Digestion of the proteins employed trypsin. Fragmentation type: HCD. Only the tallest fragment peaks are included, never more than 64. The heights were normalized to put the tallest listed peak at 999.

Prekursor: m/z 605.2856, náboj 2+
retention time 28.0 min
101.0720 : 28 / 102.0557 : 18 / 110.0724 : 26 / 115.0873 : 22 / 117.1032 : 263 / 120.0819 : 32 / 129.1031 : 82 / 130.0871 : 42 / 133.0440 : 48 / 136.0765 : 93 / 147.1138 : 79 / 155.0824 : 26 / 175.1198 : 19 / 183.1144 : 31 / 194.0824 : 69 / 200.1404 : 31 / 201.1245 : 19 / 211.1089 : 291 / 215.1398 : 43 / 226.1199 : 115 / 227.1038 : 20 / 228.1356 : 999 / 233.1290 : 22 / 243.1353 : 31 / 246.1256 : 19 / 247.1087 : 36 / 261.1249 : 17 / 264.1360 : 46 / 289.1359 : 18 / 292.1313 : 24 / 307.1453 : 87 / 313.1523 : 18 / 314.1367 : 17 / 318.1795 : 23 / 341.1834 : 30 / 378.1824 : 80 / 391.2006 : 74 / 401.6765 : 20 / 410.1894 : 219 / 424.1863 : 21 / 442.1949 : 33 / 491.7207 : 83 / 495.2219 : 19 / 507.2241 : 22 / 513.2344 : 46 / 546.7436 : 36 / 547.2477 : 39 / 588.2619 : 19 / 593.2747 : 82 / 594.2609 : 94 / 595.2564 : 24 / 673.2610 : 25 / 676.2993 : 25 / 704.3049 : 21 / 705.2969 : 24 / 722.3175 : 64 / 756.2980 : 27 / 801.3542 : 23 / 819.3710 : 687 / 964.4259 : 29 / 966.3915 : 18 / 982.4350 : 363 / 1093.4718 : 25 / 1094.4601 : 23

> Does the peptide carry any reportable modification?
Yes (deamidation on Q7 and carbamidomethylation on C9).

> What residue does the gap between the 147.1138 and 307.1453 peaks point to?
That is a gap of 160.0315, so it matches cysteine (C) with carbamidomethylation (residue mass 160.0306).

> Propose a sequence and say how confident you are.
VQYPQSQ(deam)AC(cam)K (prob. 90%); else VQYPQ(deam)SQAC(cam)K (prob. 5%)

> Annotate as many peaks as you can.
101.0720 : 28 immonium Q / 102.0557 : 18 ? / 110.0724 : 26 ? / 115.0873 : 22 ? / 117.1032 : 263 ? / 120.0819 : 32 ? / 129.1031 : 82 y1-H2O / 130.0871 : 42 y1-NH3 / 133.0440 : 48 immonium C(cam) / 136.0765 : 93 immonium Y / 147.1138 : 79 y1 / 155.0824 : 26 ? / 175.1198 : 19 ? / 183.1144 : 31 ? / 194.0824 : 69 ? / 200.1404 : 31 a2 / 201.1245 : 19 ? / 211.1089 : 291 b2-NH3 / 215.1398 : 43 ? / 226.1199 : 115 internal-PQ / 227.1038 : 20 ? / 228.1356 : 999 b2 / 233.1290 : 22 internal-YP-CO / 243.1353 : 31 ? / 246.1256 : 19 ? / 247.1087 : 36 ? / 261.1249 : 17 internal-YP / 264.1360 : 46 internal-QY-CO / 289.1359 : 18 y2-H2O / 292.1313 : 24 internal-QY / 307.1453 : 87 y2 / 313.1523 : 18 internal-PQS / 314.1367 : 17 ? / 318.1795 : 23 ? / 341.1834 : 30 ? / 378.1824 : 80 y3 / 391.2006 : 74 b3 / 401.6765 : 20 y7-NH3++ / 410.1894 : 219 y7++ / 424.1863 : 21 ? / 442.1949 : 33 internal-PQSQ(deam) / 491.7207 : 83 y8++ / 495.2219 : 19 ? / 507.2241 : 22 y4 / 513.2344 : 46 internal-PQSQ(deam)A / 546.7436 : 36 y9-H2O++ / 547.2477 : 39 y9-H2O++ 13C / 588.2619 : 19 ? / 593.2747 : 82 ? / 594.2609 : 94 y5 / 595.2564 : 24 ? / 673.2610 : 25 internal-PQSQ(deam)AC(cam) / 676.2993 : 25 ? / 704.3049 : 21 y6-H2O / 705.2969 : 24 y6-NH3 / 722.3175 : 64 y6 / 756.2980 : 27 ? / 801.3542 : 23 y7-H2O / 819.3710 : 687 y7 / 964.4259 : 29 y8-H2O / 966.3915 : 18 ? / 982.4350 : 363 y8 / 1093.4718 : 25 y9-NH3 / 1094.4601 : 23 ?

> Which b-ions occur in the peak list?
b2 and b3.

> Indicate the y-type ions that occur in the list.
y1, y2, y3, y4, y5, y6, y7 and y8.

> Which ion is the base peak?
m/z: 228.1356 | Ion: b2 | Description: the first 2 residues (VQ), charge 1+

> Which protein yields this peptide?
Cytoplasmic dynein 1 heavy chain 1 (DYNC1H1, Q14204), residues 625 to 634.